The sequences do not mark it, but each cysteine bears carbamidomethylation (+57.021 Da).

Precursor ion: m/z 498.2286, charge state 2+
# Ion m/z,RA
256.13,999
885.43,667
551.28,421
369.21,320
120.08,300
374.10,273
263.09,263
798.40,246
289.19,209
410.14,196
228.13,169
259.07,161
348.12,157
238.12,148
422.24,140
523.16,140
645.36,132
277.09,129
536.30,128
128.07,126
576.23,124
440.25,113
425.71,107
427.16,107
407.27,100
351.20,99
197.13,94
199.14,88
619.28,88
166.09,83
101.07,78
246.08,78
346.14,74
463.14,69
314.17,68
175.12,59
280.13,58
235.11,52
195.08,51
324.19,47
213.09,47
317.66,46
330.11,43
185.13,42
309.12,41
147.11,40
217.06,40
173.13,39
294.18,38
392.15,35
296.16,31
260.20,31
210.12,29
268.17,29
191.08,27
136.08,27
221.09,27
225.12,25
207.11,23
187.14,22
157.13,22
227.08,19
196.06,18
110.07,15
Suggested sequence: [+27.9949]-VQLAEM[+15.9949]NF
Confidence: high, 85%
Next best: other [very low, 15%]
Modifications: formylation on the N-terminus and oxidation on M6
Calculated mass: 994.4430 Da
Precursor error: -0.3 ppm
Share of listed intensity explained: 52%
Protein's organism: Chlamydomonas reinhardtii
Ions assigned: {"b2": 256.13, "b5-H2O": 551.28, "b3": 369.21, "immonium F": 120.08, "y3-NH3": 410.14, "a2": 228.13, "internal EM[+15.9949]-H2O": 259.07, "internal AEM[+15.9949]": 348.12, "b2-H2O": 238.12, "b4-H2O": 422.24, "internal EM[+15.9949]": 277.09, "b1": 128.07, "b4": 440.25, "y3": 427.16, "b3-H2O": 351.20, "y1": 166.09, "immonium Q": 101.07, "internal LAE": 314.17, "y2": 280.13, "internal AEM[+15.9949]-H2O": 330.11, "internal LA": 185.13, "internal LAE-H2O": 296.16, "internal LA-CO": 157.13}

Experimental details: Source organism: Chlamydomonas reinhardtii. The sample: material: cells, membrane-enriched pellet; treatment: control (UV-B blocked); time: 16 h; medium: High Salt Medium. Digestion enzyme: trypsin. Measurements were performed with Q Exactive HF as the instrument.